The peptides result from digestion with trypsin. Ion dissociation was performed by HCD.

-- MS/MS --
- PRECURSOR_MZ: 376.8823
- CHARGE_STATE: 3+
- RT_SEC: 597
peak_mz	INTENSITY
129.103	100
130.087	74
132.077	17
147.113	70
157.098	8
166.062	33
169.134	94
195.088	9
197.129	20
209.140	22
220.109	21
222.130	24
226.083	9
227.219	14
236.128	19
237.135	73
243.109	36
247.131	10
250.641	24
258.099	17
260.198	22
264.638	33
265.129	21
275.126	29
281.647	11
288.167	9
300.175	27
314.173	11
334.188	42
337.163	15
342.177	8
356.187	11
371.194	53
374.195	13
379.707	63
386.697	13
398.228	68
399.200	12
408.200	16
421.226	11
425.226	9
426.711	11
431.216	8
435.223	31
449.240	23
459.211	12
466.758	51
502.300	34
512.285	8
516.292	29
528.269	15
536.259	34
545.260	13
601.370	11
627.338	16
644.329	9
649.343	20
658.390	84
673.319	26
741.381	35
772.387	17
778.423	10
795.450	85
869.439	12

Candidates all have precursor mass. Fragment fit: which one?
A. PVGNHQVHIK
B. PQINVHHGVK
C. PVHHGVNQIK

Pick C, PVHHGVNQIK. The number of matched b and y ions is 7 for A, 2 for B and 20 for C.

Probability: 99%
Ion assignments:
- 147.113: y1 +K
- 260.198: y2 +I
- 502.300: y4 +NQ
- 601.370: y5 +V
- 658.390: y6 +G
- 795.450: y7 +H
- 398.228: y7²⁺
- 466.758: y8²⁺ +H
- 516.292: y9²⁺ +V
- 197.129: b2 +PV
- 334.188: b3 +H
- 236.128: b4²⁺ +H
- 528.269: b5 +G
- 264.638: b5²⁺
- 627.338: b6 +V
- 314.173: b6²⁺
- 741.381: b7 +N
- 371.194: b7²⁺
- 869.439: b8 +Q
- 435.223: b8²⁺
- 129.103: y1-H2O
- 130.087: y1-NH3
- 778.423: y7-NH3
- 426.711: b8-NH3²⁺
- 169.134: a2
- 157.098: int GV
- 195.088: int HG
- 209.140: int VH-CO
- 237.135: int VH
- 243.109: int NQ
- 247.131: int HH-CO
- 275.126: int HH
- 342.177: int VNQ
- 374.195: int VHH
- 399.200: int GVNQ
- 408.200: int HGVN
- 431.216: int VHHG